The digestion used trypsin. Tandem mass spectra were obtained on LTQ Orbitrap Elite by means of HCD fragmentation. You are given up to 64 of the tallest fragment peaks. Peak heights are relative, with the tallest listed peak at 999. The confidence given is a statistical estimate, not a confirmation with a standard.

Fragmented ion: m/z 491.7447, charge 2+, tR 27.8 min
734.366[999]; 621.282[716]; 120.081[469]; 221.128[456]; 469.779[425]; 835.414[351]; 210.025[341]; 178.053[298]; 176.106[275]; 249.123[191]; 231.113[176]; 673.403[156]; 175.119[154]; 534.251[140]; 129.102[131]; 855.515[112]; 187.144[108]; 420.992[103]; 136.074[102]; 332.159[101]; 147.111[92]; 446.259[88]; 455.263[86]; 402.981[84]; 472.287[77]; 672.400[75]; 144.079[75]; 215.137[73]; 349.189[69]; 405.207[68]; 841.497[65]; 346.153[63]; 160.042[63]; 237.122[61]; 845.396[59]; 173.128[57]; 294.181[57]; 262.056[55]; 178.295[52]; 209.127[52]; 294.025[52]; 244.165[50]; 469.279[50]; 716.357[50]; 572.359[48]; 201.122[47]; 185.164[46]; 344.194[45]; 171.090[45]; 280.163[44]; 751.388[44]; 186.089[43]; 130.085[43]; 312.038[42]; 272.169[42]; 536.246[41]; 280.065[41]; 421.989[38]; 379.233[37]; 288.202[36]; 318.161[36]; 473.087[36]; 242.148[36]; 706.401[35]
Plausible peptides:
- FTLSETER	confident
Modifications: none; Chemical formula: C42H67N11O16; Matched intensity: 50%; Backbone bonds with an ion: 6 of 7; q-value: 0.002; Measured neutral mass: 981.475 Da; Order not shown by the fragments: T6-E7
Ion assignments:
175.12	y1+
405.21	y3+
534.25	y4+
621.28	y5+
734.37	y6+
835.41	y7+
249.12	b2+
716.36	y6-H2O+
231.11	b2-H2O+
344.19	b3-H2O+
221.13	a2+
173.13	int LS-CO
187.14	int TL-CO
201.12	int LS
215.14	int TL
120.08	immonium F